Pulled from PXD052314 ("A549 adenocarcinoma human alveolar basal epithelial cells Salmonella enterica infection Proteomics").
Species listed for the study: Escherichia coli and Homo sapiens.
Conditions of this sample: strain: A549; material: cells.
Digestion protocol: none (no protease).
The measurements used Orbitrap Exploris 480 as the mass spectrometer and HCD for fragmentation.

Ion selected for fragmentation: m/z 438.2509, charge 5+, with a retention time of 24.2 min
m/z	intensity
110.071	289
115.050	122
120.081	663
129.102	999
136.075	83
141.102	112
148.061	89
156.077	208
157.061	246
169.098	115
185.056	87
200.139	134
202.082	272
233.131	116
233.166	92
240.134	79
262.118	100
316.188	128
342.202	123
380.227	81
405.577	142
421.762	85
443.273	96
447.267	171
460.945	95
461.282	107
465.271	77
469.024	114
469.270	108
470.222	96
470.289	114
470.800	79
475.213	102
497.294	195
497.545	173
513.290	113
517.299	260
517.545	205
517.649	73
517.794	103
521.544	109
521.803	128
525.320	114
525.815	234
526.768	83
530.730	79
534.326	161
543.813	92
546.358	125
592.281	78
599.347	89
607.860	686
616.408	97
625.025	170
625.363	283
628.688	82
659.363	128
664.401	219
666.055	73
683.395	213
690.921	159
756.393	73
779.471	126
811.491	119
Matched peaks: 447.27 y4; 683.40 y6; 342.20 y6^2+; 811.49 y7; 534.33 y9^2+; 607.86 y10^2+; 405.58 y10^3+; 664.40 y11^2+; 443.27 y11^3+; 625.03 y15^3+; 202.08 b2; 129.10 y1-H2O; 525.32 y9-H2O^2+; 525.82 y9-NH3^2+; 599.35 y10-NH3^2+; 185.06 b2-NH3; 110.07 immonium H; 120.08 immonium F; 625.36 y15^3+ 13C
Top candidate: SNLNRQFLFQKKHVGRSK - 0.99
Monoisotopic mass: 2186.2185 Da
Protein match: SUMO-activating enzyme subunit 2 (UBA2, Q9UBT2)
Residues: 55-72
Species: Homo sapiens